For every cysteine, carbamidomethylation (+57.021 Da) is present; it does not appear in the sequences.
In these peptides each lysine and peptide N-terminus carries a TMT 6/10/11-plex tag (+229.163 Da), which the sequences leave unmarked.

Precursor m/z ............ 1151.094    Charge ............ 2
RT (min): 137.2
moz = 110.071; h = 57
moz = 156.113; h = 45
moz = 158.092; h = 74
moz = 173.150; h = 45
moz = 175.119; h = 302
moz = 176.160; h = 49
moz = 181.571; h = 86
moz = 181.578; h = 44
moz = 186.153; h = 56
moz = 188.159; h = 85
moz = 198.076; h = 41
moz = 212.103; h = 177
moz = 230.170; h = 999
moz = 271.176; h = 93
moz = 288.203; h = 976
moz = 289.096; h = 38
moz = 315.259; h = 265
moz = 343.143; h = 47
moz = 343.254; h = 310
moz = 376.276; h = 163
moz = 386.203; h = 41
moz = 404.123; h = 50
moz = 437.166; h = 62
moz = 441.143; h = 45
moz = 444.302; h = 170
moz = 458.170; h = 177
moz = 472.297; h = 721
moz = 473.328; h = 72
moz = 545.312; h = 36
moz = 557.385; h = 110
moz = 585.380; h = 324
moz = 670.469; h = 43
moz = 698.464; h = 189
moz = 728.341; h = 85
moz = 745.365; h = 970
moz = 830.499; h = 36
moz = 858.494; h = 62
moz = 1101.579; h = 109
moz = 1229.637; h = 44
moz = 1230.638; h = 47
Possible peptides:
1. IELLCQDQVLDPNMDLR (confidence 0.99)
Elemental formula: C95[13C]4H166N25[15N]O32S2
Calculated monoisotopic mass: 2300.1707 Da
Cleavages seen: 10 of 16
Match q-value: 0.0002
Protein's organism: Mus musculus
Residues the ladder does not order: Q6-D7, V9-D11, P12-D15
Interpreted peaks: y1-17 at 158.092 | y1 at 175.119 | internal-PN at 212.103 | cleaved tag at 230.170 | y2-17 at 271.176 | y2 at 288.203 | internal-CQ at 289.096 | a1 at 315.259 | internal-PNM at 343.143 | b1 at 343.254 | y3-17 at 386.203 | internal-CQD at 404.123 | a2 at 444.302 | internal-DPNM at 458.170 | b2 at 472.297 | a3 at 557.385 | b3 at 585.380 | a4 at 670.469 | b4 at 698.464 | y6-17 at 728.341 | y6 at 745.365 | a5 at 830.499 | b5 at 858.494 | b7 at 1101.579 | b8 at 1229.637 | b8 M+1 at 1230.638

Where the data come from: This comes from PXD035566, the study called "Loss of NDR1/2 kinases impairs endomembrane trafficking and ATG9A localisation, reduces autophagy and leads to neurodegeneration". The material is from Mus musculus. Conditions of this sample: strain: C57BL/6J background; material: hippocampus; time: postnatal day 20; extract: total proteome (phospho-enrichment flow-through), high-pH reversed-phase fraction; tmt mix: 5 control and 5 Ndr1/2 double knockout hippocampi; fraction: high-pH fraction 4. Digestion enzyme: trypsin. Note that the data were acquired on Orbitrap Eclipse with HCD fragmentation.